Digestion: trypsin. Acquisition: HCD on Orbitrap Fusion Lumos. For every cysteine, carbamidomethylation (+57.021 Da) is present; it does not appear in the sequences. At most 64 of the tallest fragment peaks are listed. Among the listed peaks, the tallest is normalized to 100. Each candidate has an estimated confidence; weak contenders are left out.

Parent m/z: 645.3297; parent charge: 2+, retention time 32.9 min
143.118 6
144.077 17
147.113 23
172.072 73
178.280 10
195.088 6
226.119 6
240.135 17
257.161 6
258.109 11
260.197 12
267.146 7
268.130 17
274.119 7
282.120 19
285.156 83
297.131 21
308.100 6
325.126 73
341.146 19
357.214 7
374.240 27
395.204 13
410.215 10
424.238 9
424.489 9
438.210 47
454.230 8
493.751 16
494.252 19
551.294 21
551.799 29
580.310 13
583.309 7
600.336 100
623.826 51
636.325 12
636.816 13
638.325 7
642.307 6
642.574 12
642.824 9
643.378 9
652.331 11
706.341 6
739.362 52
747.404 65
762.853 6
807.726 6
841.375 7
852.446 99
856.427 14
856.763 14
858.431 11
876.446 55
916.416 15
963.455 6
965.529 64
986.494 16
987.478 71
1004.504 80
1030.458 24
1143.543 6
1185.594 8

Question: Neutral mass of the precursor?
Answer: A neutral mass of 1288.645 Da follows from (m/z − 1.00728) × 2.

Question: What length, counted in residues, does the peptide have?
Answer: Number of residues: 11.

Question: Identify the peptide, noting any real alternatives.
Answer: [Carbamyl]-SGHILSYDNIK
Match confidence: fairly high, 90%

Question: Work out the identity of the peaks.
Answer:
  852.446 y7+
  325.126 b3+
  965.529 y8+
  739.362 y6+
  438.210 b4+
  551.799 y9++
  374.240 y3+
  1030.458 b9+
  147.113 y1+
  297.131 a3+
  551.294 b5+
  916.416 b8+
  636.816 precursor-NH3++
  580.310 y10++
  260.197 y2+
  636.325 precursor-H2O++
  652.331 y5+
  410.215 a4+
  638.325 b6+
  267.146 b5-H2O++
  357.214 y3-NH3+
  1143.543 b10+